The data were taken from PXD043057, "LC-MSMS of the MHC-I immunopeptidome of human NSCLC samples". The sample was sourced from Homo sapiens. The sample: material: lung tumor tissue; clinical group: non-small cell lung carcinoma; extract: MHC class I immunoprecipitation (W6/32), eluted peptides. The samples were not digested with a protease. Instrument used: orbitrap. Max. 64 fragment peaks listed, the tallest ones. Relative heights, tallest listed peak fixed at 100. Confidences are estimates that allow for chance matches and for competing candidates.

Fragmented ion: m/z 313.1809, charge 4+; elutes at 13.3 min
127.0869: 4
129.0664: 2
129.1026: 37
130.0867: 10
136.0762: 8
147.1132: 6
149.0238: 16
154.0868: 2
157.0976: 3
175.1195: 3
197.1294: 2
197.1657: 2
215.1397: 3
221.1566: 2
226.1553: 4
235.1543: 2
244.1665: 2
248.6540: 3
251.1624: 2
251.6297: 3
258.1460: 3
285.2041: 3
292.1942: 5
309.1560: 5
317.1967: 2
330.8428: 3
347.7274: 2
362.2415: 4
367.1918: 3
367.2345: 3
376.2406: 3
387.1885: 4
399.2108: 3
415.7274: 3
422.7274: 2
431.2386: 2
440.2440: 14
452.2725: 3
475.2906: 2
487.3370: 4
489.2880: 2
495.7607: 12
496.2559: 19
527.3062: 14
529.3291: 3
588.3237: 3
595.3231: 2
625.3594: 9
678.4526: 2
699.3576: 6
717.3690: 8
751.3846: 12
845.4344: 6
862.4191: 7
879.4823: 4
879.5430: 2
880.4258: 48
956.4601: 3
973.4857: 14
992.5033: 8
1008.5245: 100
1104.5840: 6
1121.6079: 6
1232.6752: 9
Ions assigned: y1-H2O (129.1026), y1-NH3 (130.0867), immonium Y (136.0762), y1 (147.1132), y6-H2O²⁺ (431.2386), y6²⁺ (440.2440), y7-H2O²⁺ (495.7607), y7-NH3²⁺ (496.2559), y4 (595.3231), precursor²⁺ (625.3594), y6 (879.4823), y7 (1008.5245), y8-NH3 (1104.5840), y8 (1121.6079)
ID: KIEQRERYK, high
Modified residues: none; Chemical formula: C54H92N18O16; Intensity explained: 47%; Cleavages seen: 5 of 8; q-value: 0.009; Protein match: Transformation/transcription domain-associated protein (TRRAP, Q9Y4A5); Position in protein: 3277-3285; Protein's organism: Homo sapiens; Observed mass: 1248.694 Da; Order taken from the database: Q4-R5, E6-Y8